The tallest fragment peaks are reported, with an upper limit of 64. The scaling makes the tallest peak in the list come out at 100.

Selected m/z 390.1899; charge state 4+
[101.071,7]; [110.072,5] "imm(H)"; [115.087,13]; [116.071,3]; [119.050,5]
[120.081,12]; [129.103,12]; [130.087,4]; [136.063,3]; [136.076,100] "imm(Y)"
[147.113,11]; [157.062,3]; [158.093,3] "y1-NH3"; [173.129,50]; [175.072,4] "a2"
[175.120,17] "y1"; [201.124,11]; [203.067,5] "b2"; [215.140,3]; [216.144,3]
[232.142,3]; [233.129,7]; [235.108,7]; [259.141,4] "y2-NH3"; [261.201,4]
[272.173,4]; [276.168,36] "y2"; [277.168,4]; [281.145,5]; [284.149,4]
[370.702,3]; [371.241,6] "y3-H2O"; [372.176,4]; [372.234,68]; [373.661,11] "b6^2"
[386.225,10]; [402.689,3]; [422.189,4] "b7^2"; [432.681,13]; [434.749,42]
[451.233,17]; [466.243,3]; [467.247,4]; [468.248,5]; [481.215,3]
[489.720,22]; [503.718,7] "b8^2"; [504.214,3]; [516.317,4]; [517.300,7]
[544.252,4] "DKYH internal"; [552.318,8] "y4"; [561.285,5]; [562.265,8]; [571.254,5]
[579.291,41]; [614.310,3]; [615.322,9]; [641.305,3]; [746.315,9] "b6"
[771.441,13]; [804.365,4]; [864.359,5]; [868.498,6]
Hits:
1. SDKYHDPYYLTR: 0.99
Formula: C71H100N18O22 | Calculated monoisotopic mass: 1556.7260 Da | Share of listed intensity explained: 31% | Bond coverage: 6 of 11 | Neutral mass: 1556.730 Da | Order not fixed by the main ion series: S1-D2, K3-D6, Y9-L10

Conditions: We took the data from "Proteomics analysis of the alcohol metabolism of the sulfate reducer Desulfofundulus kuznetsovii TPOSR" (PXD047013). Sample organism: Desulfofundulus sp. TPOSR. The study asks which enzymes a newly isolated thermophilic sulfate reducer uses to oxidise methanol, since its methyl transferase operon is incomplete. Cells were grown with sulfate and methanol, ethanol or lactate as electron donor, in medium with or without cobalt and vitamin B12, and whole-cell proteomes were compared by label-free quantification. Sample details: strain: TPOSR (DSM 110707); genome: GCF_011393055.1; material: cells; treatment: lactate (20 mM) as electron donor; time: mid-exponential phase. Digestion of the proteins employed trypsin. For these measurements the instrument was Orbitrap Exploris 480 and fragmentation was done by HCD.